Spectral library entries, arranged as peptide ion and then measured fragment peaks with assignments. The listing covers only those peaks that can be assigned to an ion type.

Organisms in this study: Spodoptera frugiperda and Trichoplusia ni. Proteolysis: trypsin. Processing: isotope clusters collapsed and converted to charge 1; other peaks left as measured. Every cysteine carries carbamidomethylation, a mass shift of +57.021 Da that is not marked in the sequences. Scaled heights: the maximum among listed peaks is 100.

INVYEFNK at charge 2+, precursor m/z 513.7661
120.081 69 immonium F
129.102 100 y1-H2O
130.086 29 y1-NH3
136.076 53 immonium Y
147.113 56 y1
186.124 28 internal NV-CO
200.139 19 a2
211.108 31 b2-NH3
214.119 19 internal NV
228.134 99 b2
235.144 16 internal VY-CO
244.130 20 y2-NH3
261.156 69 y2
263.139 20 internal VY
265.118 15 internal YE-CO
293.114 40 internal YE
377.182 10 internal NVY
392.182 15 internal VYE
408.225 57 y3
440.181 10 internal YEF
506.224 8 internal NVYE
519.257 15 y4-H2O
520.245 12 y4-NH3
537.266 30 y4
700.327 45 y5
799.398 22 y6
896.410 9 y7-NH3
913.437 19 y7
Certainty: 99%

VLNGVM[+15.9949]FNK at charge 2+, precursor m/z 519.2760
120.081 5 immonium F
129.102 23 y1-H2O
130.086 5 y1-NH3
147.113 9 y1
157.097 2 internal GV
172.072 8 internal NG
185.165 100 a2
213.160 22 b2
228.134 4 internal LN
243.145 5 y2-H2O
244.129 5 y2-NH3
247.111 3 internal VM[+15.9949]
261.156 20 y2
267.118 6 internal M[+15.9949]F-CO
271.140 16 internal NGV
285.156 2 internal LNG
295.111 7 internal M[+15.9949]F
304.132 7 internal GVM[+15.9949]
391.197 3 y3-NH3
408.224 19 y3
409.155 4 internal M[+15.9949]FN
418.174 8 internal NGVM[+15.9949]
491.261 20 y4-CH4SO
555.259 17 y4
590.329 3 y5-CH4SO
647.351 12 y6-CH4SO
654.327 3 y5
711.349 13 y6
761.393 30 y7-CH4SO
808.365 5 y7-NH3
825.392 19 y7
874.480 6 y8-CH4SO
938.476 4 y8
Certainty: 99%

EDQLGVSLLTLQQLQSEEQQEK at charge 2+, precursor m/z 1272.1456
129.102 29 y1-H2O
147.113 15 y1
201.124 14 internal SL
227.066 18 b2-H2O
240.098 13 internal EQ-H2O
242.150 26 internal QL
244.093 35 internal DQ
257.125 14 internal QQ
258.107 12 internal EQ
258.145 15 y2-H2O
276.155 12 y2
355.125 81 b3-H2O
370.207 13 internal LQQ
373.135 63 b3
386.208 16 y3-H2O
387.188 18 y3-NH3
404.216 17 y3
458.224 11 a4
486.215 15 b4
514.264 19 y4-H2O
515.248 29 y4-NH3
525.227 69 b5-H2O
532.276 22 y4
543.241 33 b5
624.296 43 b6-H2O
642.307 36 b6
661.314 53 y5
711.329 18 b7-H2O
790.356 33 y6
824.418 16 b8-H2O
877.389 100 y7
987.433 15 y8-H2O
988.423 44 y8-NH3
1005.445 31 y8
1038.546 11 b10-H2O
1118.532 60 y9
1229.568 34 y10-NH3
1246.589 39 y10
1357.626 34 y11-NH3
1374.649 46 y11
1487.734 49 y12
1588.785 77 y13
1701.872 52 y14
1901.991 24 y16
2058.070 11 y18
Certainty: 99%

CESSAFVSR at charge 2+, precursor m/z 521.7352
112.087 4 immonium R-NH3
120.081 16 immonium F
133.043 42 a1
158.092 9 y1-NH3
175.119 39 y1
199.072 21 internal ES-H2O
217.082 6 internal ES
219.113 4 internal AF
245.124 10 y2-NH3
262.086 57 a2
262.151 25 y2
290.080 23 b2
306.144 6 internal SAF
344.192 5 y3-NH3
359.103 4 b3-H2O
361.219 14 y3
377.112 7 b3
393.176 8 internal SSAF
508.289 28 y4
579.326 26 y5
666.356 31 y6
735.376 10 y7-H2O
753.389 100 y7
864.422 8 y8-H2O
882.431 17 y8
Certainty: 99%

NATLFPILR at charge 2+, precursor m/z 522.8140
120.081 72 immonium F
158.092 71 a2
169.061 8 b2-NH3
173.093 5 internal AT
175.119 51 y1
183.149 19 internal PI-CO
186.087 36 b2
187.144 19 internal TL-CO
197.129 8 internal TL-H2O
199.181 24 internal IL-CO
211.144 14 internal PI
215.139 13 internal TL
227.175 7 internal IL
245.129 5 internal FP
249.674 10 y4^2
269.125 46 b3-H2O
271.176 13 y2-NH3
287.135 13 b3
288.203 18 y2
324.228 6 internal PIL
358.211 4 internal LFP
382.208 7 b4-H2O
481.314 21 y4-NH3
498.340 100 y4
628.381 8 y5-NH3
645.408 87 y5
758.492 62 y6
859.541 71 y7
Certainty: 99%

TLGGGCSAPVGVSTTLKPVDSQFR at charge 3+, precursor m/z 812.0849
120.081 6 immonium F
133.043 9 immonium C(cam)
143.118 5 internal LG-CO
171.113 15 internal LG
175.120 6 y1
187.144 100 a2
197.128 8 b2-H2O
215.139 20 b2
254.150 13 b3-H2O
256.130 4 internal SAP
272.161 5 b3
325.223 10 internal KPV
332.102 4 internal GGGC
343.234 4 internal TLK
353.218 9 internal PVGV
368.193 3 b5-H2O
537.278 27 y4
652.305 3 y5
689.869 4 y12^2
767.914 7 y14^2
848.426 61 y7
976.521 19 y8
1089.607 7 y9
1190.655 7 y10
1291.699 7 y11
1378.731 20 y12
1534.819 10 y14
1633.892 4 y15
1712.930 4 y16-H2O
1730.941 69 y16
1801.979 12 y17
1889.011 11 y18
2220.104 10 y22
Certainty: 99%